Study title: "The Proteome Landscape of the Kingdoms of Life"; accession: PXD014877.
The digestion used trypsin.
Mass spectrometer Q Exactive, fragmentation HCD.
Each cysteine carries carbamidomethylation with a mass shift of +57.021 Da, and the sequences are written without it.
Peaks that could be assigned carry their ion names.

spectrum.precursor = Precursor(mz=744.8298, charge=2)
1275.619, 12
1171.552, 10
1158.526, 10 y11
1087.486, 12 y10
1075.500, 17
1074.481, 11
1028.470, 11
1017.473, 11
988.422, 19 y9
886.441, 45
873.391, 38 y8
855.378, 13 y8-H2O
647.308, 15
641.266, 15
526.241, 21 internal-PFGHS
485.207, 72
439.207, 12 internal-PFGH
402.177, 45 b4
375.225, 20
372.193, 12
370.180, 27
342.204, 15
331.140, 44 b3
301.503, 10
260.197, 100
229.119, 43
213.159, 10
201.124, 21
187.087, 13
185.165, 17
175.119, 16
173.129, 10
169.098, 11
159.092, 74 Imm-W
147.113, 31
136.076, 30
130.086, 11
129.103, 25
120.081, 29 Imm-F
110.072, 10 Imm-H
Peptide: SGWAVDPFGHSPTM (85%)
Modified residues: none; Explained intensity: 34%; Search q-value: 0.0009; Taxon: Gallus gallus; Cleavage: one end was not made by the enzyme